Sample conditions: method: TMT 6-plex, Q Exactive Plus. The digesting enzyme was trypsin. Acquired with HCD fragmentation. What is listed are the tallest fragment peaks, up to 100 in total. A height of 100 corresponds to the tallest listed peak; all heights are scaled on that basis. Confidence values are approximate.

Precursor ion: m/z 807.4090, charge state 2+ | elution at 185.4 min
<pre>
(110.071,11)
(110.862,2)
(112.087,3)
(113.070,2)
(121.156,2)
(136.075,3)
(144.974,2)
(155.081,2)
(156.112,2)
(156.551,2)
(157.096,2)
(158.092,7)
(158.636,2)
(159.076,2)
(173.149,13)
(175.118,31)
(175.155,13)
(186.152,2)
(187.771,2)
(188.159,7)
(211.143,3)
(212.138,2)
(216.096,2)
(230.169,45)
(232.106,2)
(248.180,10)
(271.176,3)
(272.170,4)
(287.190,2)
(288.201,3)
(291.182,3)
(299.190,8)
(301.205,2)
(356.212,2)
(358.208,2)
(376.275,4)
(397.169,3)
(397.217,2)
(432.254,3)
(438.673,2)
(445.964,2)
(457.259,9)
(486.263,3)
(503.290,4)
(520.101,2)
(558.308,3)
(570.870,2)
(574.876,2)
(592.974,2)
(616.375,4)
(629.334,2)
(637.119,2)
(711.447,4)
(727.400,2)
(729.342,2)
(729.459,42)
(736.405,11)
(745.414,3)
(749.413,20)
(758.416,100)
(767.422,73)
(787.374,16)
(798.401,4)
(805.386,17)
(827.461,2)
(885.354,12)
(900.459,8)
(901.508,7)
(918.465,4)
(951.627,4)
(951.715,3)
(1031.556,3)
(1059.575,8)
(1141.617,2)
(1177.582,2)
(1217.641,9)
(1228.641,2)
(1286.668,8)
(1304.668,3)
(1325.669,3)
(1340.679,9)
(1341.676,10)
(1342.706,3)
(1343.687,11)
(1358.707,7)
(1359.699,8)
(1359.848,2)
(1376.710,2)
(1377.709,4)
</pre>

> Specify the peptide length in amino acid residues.
It contains 14 residues.

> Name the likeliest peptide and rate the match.
(tmt)-S(ph)GTGTGDILAGSLR
Reliability: confident

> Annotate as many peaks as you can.
y1 (175.12), y2 (288.20), y4 (432.25), y5 (503.29), y6 (616.38), y7 (729.46), y9 (901.51), y11 (1059.58), y13 (1217.64), b1 (397.17), b7 (885.35), y1-NH3 (158.09), y2-NH3 (271.18), y3-NH3 (358.21), y5-NH3 (486.26), y7-H2O (711.45), y8-NH3 (827.46), b2-H3PO4 (356.21), b3-H3PO4 (457.26), b7-H3PO4 (787.37), b8-H3PO4 (900.46), b12-H3PO4 (1228.64), p-H3PO4 2+ (758.42), p-H2O 2+ (798.40), GT internal (159.08), GTG internal (216.10), R-NH3 immonium (112.09), tag ion (230.17)

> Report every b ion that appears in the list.
b1 and b7.

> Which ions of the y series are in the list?
y1, y2, y4, y5, y6, y7, y9, y11 and y13.